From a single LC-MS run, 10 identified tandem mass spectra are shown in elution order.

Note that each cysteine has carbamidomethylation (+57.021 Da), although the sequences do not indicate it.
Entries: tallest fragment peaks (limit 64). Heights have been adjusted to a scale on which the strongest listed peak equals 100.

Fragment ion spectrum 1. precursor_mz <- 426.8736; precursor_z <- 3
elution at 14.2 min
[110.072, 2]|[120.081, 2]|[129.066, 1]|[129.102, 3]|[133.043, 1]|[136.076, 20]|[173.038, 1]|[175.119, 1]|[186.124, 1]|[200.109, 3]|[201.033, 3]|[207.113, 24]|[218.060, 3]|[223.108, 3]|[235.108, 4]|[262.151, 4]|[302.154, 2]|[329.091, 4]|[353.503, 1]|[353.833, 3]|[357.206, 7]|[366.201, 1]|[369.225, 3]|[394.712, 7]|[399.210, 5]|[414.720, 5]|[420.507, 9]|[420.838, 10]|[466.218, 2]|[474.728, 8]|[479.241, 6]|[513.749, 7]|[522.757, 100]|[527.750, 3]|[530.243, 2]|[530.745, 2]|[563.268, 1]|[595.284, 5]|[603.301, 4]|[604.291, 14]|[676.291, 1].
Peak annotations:
522.76 → y9^2
207.11 → a2
136.08 → imm(Y)
604.29 → y10^2
513.75 → y9-18^2
357.21 → y6^2
479.24 → y8^2
414.72 → y7^2
595.28 → y10-18^2
235.11 → b2
369.23 → y3
175.12 → y1
Top candidate: AYSEDSTRPPR (confidence 99%)
Monoisotopic mass: 1277.6000 Da
Share of listed intensity explained: 68%
Order not shown by the fragments: S6-R8

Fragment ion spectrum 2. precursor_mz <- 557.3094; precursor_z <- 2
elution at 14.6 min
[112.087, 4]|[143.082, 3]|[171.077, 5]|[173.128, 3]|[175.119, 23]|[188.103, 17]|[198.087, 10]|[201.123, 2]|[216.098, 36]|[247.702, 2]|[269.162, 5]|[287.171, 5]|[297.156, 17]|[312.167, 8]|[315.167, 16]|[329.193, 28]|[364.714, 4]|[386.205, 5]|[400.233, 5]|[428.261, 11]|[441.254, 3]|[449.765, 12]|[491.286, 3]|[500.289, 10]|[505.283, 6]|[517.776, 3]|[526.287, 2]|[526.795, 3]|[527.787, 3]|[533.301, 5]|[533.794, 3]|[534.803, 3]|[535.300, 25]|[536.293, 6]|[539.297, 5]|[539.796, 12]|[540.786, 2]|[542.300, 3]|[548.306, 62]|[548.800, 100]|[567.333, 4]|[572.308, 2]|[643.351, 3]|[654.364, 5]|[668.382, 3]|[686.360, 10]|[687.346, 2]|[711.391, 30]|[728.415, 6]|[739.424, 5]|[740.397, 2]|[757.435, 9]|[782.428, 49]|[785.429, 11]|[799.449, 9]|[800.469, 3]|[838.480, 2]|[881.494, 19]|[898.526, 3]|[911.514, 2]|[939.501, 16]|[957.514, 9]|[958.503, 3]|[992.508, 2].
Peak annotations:
548.80 → prec-17^2
548.31 → prec-18^2
782.43 → y8-17
216.10 → b2
711.39 → y7-17
329.19 → y3
175.12 → y1
881.49 → y9-17
297.16 → b3-18
188.10 → a2
315.17 → b3
939.50 → b10
449.77 → y9^2
428.26 → y4
785.43 → b8
198.09 → b2-18
686.36 → b7
500.29 → y10^2
799.45 → y8
757.44 → a8
312.17 → y3-17
728.42 → y7
386.21 → b4
287.17 → a3
400.23 → y8^2
654.36 → y6-17
567.33 → y5-17
112.09 → imm(R-17)
364.71 → y7^2
898.53 → y9
441.25 → y9-17^2
173.13 → int TV-28
491.29 → y10-18^2
201.12 → int TV
Top candidate: NTVAGSRVPGR (confidence 99%)
Monoisotopic mass: 1112.6051 Da
Share of listed intensity explained: 81%
Order not shown by the fragments: G5-R7, P9-G10

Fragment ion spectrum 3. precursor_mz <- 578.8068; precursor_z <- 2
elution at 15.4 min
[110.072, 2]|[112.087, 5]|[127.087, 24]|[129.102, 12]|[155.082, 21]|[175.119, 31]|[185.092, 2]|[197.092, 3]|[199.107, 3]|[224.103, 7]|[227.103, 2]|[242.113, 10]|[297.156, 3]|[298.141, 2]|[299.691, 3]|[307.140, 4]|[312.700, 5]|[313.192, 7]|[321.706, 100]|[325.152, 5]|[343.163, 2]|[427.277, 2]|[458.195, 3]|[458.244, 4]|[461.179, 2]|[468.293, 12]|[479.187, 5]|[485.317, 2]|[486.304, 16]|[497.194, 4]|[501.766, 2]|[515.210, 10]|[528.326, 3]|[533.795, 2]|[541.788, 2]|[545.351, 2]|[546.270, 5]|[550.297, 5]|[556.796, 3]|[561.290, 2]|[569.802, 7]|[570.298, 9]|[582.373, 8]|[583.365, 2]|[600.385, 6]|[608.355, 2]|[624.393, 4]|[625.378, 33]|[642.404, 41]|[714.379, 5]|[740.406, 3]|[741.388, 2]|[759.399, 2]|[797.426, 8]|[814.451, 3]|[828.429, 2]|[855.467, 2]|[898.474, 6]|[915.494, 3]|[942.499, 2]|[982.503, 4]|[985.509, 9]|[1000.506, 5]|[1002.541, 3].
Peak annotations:
321.71 → y5^2
642.40 → y5
625.38 → y5-17
175.12 → y1
127.09 → a2
155.08 → b2
468.29 → int PTLR
242.11 → b3
515.21 → b6
985.51 → y9-17
570.30 → prec-17^2
797.43 → y7-17
569.80 → prec-18^2
313.19 → y5-17^2
224.10 → b3-18
898.47 → y8-17
312.70 → y5-18^2
550.30 → y10^2
112.09 → imm(R-17)
325.15 → b4-18
624.39 → y5-18
497.19 → b6-18
982.50 → b10
528.33 → y4-17
1002.54 → y9
814.45 → y7
740.41 → y6-17
915.49 → y8
199.11 → int PT
501.77 → y9^2
185.09 → int PS
343.16 → b4
541.79 → y10-17^2
545.35 → y4
427.28 → y3-17
Top candidate: GPSTGDPTLRR (confidence 99%)
Monoisotopic mass: 1155.5996 Da
Share of listed intensity explained: 78%
Order not shown by the fragments: G5-D6, T8-R10

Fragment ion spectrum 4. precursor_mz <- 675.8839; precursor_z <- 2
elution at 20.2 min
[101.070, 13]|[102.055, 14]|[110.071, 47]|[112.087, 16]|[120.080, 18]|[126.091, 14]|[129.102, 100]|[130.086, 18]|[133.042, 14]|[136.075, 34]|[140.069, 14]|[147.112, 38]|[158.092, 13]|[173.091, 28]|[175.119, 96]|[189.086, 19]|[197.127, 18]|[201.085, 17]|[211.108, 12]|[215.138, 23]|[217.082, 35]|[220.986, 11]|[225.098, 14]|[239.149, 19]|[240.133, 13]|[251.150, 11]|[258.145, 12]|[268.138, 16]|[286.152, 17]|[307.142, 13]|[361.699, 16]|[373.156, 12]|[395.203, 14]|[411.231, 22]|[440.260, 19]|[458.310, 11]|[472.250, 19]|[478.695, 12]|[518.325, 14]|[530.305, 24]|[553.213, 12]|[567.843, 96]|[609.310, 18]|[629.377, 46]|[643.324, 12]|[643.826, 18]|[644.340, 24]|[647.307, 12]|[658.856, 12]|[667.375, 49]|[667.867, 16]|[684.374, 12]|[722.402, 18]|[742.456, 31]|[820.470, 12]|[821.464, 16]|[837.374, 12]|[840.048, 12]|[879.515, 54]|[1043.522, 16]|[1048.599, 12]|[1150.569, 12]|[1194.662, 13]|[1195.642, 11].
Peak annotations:
567.84 → y9^2
175.12 → y1
879.52 → y7
667.38 → prec-17^2
110.07 → imm(H)
629.38 → y5
217.08 → b2
742.46 → y6
530.31 → y4
411.23 → b7^2
440.26 → y7^2
189.09 → a2
472.25 → b4
722.40 → b6
609.31 → b5
286.15 → y2-17
361.70 → b6^2
821.46 → b7
112.09 → imm(R-17)
102.06 → imm(E)
101.07 → imm(Q)
158.09 → y1-17
1048.60 → b9
251.15 → int HL
Top candidate: SEVRHLVLNQR (confidence 99%)
Monoisotopic mass: 1349.7528 Da
Share of listed intensity explained: 50%
Order not shown by the fragments: S1-E2, V3-R4, L8-N9

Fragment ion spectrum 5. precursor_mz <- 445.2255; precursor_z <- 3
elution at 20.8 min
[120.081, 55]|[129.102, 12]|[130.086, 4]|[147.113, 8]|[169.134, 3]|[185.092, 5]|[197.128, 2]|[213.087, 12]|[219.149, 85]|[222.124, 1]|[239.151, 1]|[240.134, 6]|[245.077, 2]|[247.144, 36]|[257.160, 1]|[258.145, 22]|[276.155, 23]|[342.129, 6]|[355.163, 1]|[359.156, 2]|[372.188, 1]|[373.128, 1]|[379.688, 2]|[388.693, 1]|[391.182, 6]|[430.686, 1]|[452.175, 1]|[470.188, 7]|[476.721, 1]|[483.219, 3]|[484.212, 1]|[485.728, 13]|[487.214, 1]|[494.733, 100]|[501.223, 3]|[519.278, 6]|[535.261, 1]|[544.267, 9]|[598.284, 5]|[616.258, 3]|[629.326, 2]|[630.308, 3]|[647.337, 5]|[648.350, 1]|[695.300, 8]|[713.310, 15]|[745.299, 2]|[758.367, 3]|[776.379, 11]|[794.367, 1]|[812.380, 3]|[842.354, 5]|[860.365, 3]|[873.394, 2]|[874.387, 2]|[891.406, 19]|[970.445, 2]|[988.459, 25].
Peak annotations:
494.73 → y8^2
219.15 → a2
120.08 → imm(F)
247.14 → b2
988.46 → y8
276.16 → y2
258.15 → y2-18
891.41 → y7
713.31 → int PDEQKD
485.73 → y8-18^2
213.09 → int PD
129.10 → y1-18
776.38 → y6
544.27 → y9^2
147.11 → y1
470.19 → int PDEQ
342.13 → int PDE
391.18 → y3
519.28 → y4
185.09 → int PD-28
598.28 → int PDEQK
647.34 → y5
130.09 → y1-17
758.37 → y6-18
630.31 → y5-17
169.13 → int VP-28
873.39 → y7-18
379.69 → y6-18^2
874.39 → y7-17
197.13 → int VP
245.08 → int DE
629.33 → y5-18
970.45 → y8-18
257.16 → int QK
372.19 → int QKD
535.26 → y9-18^2
388.69 → y6^2
Top candidate: VFVPDEQKDEK (confidence 99%)
Monoisotopic mass: 1332.6561 Da
Share of listed intensity explained: 91%
Order not shown by the fragments: V1-F2

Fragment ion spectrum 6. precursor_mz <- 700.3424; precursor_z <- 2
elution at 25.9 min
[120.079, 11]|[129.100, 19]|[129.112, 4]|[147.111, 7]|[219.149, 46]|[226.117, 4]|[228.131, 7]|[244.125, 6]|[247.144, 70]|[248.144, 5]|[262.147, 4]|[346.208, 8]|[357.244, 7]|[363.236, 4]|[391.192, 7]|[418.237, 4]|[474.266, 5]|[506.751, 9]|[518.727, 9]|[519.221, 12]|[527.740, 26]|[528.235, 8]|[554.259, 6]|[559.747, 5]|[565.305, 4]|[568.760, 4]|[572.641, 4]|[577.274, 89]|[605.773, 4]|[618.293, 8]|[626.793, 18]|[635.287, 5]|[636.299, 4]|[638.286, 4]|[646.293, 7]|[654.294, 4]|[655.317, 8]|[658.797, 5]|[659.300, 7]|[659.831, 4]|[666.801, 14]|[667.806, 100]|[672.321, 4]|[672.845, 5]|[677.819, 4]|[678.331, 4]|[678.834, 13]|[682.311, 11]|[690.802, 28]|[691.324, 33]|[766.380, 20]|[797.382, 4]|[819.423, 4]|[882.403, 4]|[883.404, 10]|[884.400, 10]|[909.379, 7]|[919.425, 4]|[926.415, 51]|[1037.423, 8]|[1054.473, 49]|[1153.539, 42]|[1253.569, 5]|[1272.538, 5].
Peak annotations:
577.27 → y9^2
247.14 → b2
926.42 → y7
1054.47 → y8
219.15 → a2
1153.54 → y9
691.32 → prec-18^2
527.74 → y8^2
766.38 → y6
129.10 → y1-18
519.22 → y8-17^2
120.08 → imm(F)
518.73 → y8-18^2
618.29 → b10-18^2
346.21 → b3
147.11 → y1
909.38 → y7-17
244.13 → y2-18
1253.57 → b10
474.27 → b4
565.31 → y4
129.11 → imm(R)
418.24 → y3
568.76 → y9-17^2
Top candidate: FVVQCSNFRDK (confidence 99%)
Monoisotopic mass: 1398.6714 Da
Share of listed intensity explained: 59%
Order not shown by the fragments: F1-V2, S6-N7, R9-D10

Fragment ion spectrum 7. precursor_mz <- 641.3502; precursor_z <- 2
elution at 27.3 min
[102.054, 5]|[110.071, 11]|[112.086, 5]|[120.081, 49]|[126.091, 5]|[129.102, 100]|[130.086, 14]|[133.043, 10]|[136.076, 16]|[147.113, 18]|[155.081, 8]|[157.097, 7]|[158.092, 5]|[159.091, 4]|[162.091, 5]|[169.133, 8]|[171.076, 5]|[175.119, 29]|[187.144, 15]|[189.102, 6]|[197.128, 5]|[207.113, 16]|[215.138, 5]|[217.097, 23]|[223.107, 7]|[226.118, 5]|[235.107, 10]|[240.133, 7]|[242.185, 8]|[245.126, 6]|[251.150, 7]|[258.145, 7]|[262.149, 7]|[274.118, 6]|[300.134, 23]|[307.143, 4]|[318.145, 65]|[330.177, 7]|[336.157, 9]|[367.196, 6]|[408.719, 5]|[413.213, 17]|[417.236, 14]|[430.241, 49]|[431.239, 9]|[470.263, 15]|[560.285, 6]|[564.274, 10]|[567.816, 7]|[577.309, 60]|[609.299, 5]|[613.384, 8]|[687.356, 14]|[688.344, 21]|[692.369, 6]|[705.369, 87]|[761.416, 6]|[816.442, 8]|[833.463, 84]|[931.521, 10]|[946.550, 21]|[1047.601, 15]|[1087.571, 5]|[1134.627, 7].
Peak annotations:
705.37 → y6
833.46 → y7
318.15 → b3-18
577.31 → y5
430.24 → y4
120.08 → imm(F)
175.12 → y1
217.10 → b2-18
946.55 → y8
688.34 → y6-17
413.21 → y4-17
207.11 → a2
187.14 → int TI-28
1047.60 → y9
687.36 → y6-18
417.24 → y7^2
235.11 → b2
336.16 → b3
242.19 → int IK
816.44 → y7-17
567.82 → y10^2
262.15 → y2
1134.63 → y10
245.13 → y2-17
560.29 → y5-17
215.14 → int TI
158.09 → y1-17
112.09 → imm(R-17)
408.72 → y7-17^2
197.13 → int TI-18
Top candidate: FSTIKQFPASR (confidence 99%)
Monoisotopic mass: 1280.6877 Da
Share of listed intensity explained: 64%
Order not shown by the fragments: P8-A9

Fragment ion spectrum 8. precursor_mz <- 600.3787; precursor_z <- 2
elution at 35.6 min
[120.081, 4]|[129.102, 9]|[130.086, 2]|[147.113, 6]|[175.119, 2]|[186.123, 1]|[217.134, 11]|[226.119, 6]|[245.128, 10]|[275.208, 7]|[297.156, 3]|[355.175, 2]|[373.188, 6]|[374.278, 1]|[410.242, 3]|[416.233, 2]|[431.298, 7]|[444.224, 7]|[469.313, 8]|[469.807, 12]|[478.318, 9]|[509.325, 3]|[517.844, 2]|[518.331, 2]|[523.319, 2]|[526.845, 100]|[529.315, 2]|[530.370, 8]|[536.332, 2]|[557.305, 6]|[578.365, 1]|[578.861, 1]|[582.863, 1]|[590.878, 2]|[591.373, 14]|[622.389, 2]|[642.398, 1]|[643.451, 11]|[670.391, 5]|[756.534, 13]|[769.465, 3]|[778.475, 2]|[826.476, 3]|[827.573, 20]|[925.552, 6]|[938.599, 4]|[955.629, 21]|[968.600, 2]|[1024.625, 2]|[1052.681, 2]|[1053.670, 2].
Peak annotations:
526.85 → y10^2
955.63 → y9
827.57 → y8
591.37 → prec-18^2
756.53 → y7
469.81 → y9-17^2
217.13 → a2
643.45 → y6
245.13 → b2
129.10 → y1-18
478.32 → y9^2
530.37 → y5
275.21 → y2
431.30 → y4
444.22 → b4
147.11 → y1
925.55 → b9
373.19 → b3
557.31 → b5
226.12 → int PQ
670.39 → b6
120.08 → imm(F)
938.60 → y9-17
769.47 → b7
297.16 → int PQA
826.48 → b8
410.24 → int PQAL
1052.68 → y10
529.32 → a5
622.39 → int PQALIV
416.23 → a4
355.18 → b3-18
130.09 → y1-17
374.28 → y3
642.40 → a6
Top candidate: FPQALIVGVKK (confidence 99%)
Monoisotopic mass: 1198.7438 Da
Share of listed intensity explained: 90%
Order not shown by the fragments: none

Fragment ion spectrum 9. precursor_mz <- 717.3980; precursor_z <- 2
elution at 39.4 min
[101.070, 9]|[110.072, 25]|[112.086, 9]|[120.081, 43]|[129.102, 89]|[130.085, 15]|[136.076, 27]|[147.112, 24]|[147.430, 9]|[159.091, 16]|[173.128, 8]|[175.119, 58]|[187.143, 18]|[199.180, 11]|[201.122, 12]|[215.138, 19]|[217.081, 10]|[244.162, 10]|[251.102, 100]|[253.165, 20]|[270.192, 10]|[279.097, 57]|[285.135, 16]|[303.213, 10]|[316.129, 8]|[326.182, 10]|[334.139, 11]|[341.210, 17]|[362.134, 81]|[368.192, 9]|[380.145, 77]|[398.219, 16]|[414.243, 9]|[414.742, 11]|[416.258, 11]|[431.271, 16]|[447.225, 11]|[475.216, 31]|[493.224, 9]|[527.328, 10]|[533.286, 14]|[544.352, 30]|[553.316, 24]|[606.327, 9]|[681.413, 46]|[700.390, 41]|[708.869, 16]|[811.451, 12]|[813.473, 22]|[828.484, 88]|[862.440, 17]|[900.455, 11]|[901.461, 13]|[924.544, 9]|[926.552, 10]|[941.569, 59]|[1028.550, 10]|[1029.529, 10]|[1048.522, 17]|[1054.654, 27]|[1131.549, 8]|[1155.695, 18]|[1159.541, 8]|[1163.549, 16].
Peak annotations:
251.10 → a2
129.10 → y1-18
828.48 → y6
362.13 → b3-18
380.15 → b3
941.57 → y7
279.10 → b2
681.41 → y5
120.08 → imm(F)
475.22 → b4-18
544.35 → y4
1054.65 → y8
136.08 → imm(Y)
110.07 → imm(H)
147.11 → y1
215.14 → int TL
1155.70 → y9
187.14 → int TL-28
341.21 → y5^2
398.22 → int IFH
431.27 → y3
285.14 → int FH
130.09 → y1-17
811.45 → y6-17
414.74 → y6^2
303.21 → y2
527.33 → y4-17
493.22 → b4
101.07 → imm(Q)
112.09 → imm(R-17)
924.54 → y7-17
414.24 → y3-17
Top candidate: DYTLIFHLQRK (confidence 99%)
Monoisotopic mass: 1432.7827 Da
Share of listed intensity explained: 69%
Order not shown by the fragments: D1-Y2
Probable co-eluting peptide: LRDWSLEQMVR [z=2] - y1 175.12, b2 270.19, y4 533.29, y7 862.44, b7 900.46, y8 1048.52, y9 1163.55

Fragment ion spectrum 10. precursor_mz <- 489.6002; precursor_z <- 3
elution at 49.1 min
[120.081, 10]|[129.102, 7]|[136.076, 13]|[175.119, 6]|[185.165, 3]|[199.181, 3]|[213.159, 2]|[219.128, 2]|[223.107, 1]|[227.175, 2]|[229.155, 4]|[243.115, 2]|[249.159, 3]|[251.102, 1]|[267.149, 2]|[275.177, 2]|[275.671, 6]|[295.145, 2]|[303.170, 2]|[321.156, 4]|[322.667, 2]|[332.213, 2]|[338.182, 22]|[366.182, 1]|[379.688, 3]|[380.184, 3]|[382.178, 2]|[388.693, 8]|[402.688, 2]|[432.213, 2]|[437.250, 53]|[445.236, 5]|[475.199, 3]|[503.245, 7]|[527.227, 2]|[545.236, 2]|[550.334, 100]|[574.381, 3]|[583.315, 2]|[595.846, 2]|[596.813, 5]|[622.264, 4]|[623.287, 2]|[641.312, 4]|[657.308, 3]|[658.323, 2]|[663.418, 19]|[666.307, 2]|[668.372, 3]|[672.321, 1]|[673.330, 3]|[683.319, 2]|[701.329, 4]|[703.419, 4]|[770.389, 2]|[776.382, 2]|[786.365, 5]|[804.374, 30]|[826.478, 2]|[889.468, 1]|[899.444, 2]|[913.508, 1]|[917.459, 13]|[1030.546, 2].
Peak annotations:
550.33 → y4
437.25 → y3
804.37 → b6
338.18 → y2
663.42 → y5
917.46 → b7
136.08 → imm(Y)
120.08 → imm(F)
175.12 → y1
275.67 → y4^2
786.37 → b6-18
321.16 → b5^2
641.31 → b5
185.17 → int LV-28
199.18 → int IL-28
668.37 → y10^2
776.38 → a6
899.44 → b7-18
213.16 → int LV
267.15 → int FF-28
332.21 → y5^2
826.48 → y6
545.24 → int FFSY
227.18 → int IL
1030.55 → b8
402.69 → b6^2
295.15 → int FF
243.12 → b2-17
219.13 → y3^2
382.18 → int FFS
913.51 → y7
251.10 → int SY
223.11 → int SY-28
889.47 → a7
Top candidate: MKFFSYILVYR (confidence 99%)
Monoisotopic mass: 1465.7792 Da
Share of listed intensity explained: 77%
Order not shown by the fragments: K2-F4

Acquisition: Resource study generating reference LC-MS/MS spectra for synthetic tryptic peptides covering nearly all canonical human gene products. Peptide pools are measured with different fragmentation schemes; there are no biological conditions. Experimental condition: run type: standard. These are HCD spectra. Origin: chemical peptide synthesis.